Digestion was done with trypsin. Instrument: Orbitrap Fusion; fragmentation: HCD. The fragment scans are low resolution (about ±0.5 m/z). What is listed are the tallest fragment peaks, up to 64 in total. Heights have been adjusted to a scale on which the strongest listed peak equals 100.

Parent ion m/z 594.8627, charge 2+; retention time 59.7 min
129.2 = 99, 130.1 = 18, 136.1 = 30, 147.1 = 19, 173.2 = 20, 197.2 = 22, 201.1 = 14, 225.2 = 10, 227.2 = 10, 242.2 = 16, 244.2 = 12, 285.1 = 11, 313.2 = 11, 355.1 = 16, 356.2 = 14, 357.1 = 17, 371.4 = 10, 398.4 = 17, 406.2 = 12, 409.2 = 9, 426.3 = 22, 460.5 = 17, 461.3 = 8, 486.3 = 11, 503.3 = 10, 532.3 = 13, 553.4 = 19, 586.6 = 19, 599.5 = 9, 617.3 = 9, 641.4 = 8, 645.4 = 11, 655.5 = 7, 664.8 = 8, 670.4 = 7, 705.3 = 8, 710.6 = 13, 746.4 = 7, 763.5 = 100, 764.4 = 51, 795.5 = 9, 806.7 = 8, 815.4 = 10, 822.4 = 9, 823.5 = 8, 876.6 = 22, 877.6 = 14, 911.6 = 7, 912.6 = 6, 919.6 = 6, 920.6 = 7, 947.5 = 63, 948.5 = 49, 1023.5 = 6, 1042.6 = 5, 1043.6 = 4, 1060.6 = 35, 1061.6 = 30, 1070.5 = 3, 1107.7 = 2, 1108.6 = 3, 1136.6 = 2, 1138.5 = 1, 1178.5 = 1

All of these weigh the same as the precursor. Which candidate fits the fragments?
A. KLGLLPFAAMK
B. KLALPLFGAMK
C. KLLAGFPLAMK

The answer is B.

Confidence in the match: very strong, 99%
Peak annotations: 129.2 is y1-H2O+, 147.1 is y1+, 225.2 is b2-NH3+, 242.2 is b2+, 313.2 is b3+, 398.4 is a4+, 406.2 is y4+, 426.3 is b4+, 553.4 is y5+, 746.4 is y7-NH3+, 763.5 is y7+, 764.4 is y7+ iso1, 876.6 is y8+, 877.6 is y8+ iso1, 911.6 is b9+, 947.5 is y9+, 948.5 is y9+ iso1, 1042.6 is b10+, 1060.6 is y10+, 1061.6 is y10+ iso1